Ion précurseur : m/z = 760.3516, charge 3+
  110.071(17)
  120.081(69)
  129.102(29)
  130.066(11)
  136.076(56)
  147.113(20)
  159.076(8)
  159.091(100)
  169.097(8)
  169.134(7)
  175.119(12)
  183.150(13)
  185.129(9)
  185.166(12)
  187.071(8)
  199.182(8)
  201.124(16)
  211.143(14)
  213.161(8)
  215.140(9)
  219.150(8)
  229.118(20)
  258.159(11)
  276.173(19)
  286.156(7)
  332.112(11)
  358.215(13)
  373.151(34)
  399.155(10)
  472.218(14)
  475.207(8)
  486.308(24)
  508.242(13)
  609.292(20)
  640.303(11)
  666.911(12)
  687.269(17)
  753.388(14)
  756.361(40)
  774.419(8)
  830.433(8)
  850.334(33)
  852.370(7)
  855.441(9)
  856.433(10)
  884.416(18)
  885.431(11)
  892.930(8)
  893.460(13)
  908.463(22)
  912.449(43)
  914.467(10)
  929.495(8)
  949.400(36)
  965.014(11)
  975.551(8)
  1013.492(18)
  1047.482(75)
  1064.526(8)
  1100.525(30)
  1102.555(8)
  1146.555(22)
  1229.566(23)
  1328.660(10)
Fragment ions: 147.113 (y1), 508.242 (y4), 609.292 (y5), 756.361 (y6), 855.441 (y7), 912.449 (y8), 1013.492 (y9), 1100.525 (y10), 1229.566 (y11), 129.102 (y1-H2O), 130.066 (y2-NH3^2+), 120.081 (imm F), 136.076 (imm Y)
Best hit: RGDAGAEYVMESTGVFTTMEK
Assignment confidence: 90%
Mods: none
Formula: C96H151N25O35S2
Monoisotopic mass: 2278.0246 Da
Cleavages seen: 9 of 20
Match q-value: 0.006
Stretches of unproven order: R1-M10, T18-E20

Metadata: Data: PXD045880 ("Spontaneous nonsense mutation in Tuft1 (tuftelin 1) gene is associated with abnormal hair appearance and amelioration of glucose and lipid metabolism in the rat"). Origin (species): Rattus norvegicus. The sample: strain: BXH6 recombinant inbred; material: liver; genotype: Tuft1 nonsense mutant. Proteins were cut into peptides with trypsin. These are HCD spectra acquired on Orbitrap Exploris 480.